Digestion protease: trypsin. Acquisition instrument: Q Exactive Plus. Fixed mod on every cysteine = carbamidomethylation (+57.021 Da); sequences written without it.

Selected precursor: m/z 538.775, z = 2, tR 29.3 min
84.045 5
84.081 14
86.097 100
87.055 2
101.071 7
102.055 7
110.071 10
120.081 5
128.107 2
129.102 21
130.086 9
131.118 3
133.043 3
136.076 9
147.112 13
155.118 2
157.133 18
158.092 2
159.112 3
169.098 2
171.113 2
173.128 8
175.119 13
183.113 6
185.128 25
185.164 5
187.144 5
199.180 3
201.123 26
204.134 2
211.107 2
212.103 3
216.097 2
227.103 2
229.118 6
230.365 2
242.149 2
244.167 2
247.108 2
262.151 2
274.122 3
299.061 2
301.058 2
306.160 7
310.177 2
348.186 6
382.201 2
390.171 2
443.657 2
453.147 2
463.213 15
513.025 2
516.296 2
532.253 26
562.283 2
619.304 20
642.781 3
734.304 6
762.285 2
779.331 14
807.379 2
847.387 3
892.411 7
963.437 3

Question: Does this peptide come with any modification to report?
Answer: Yes, the peptide is modified: deamidation on N7.

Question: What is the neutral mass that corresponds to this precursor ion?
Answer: (m/z − 1.00728) × 2 = 1075.535 Da.

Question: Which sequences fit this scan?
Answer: IALCGVN(deam)GSGK (near certain)

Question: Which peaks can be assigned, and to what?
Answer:
84.081,Imm-K-NH3
86.097,Imm-L/I
129.102,y1-H2O
130.086,y1-NH3
133.043,Imm-C(cam)
147.112,y1
157.133,a2
185.128,b2
204.134,y2
274.122,int. LC
348.186,y4
390.171,y8(2+)
463.213,y5
562.283,y6
619.304,y7
779.331,y8
892.411,y9
963.437,y10

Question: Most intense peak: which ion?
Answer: The signal at m/z 86.097 is annotated Imm-L/I: the immonium ion of leucine or isoleucine.

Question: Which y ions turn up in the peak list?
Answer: y1, y2, y4, y5, y6, y7, y8, y9 and y10.

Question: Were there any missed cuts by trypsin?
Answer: None.

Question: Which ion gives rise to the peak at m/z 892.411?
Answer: At m/z 892.411 the ion is y9, which denotes the last 9 residues (LCGVNGSGK), charge 1+.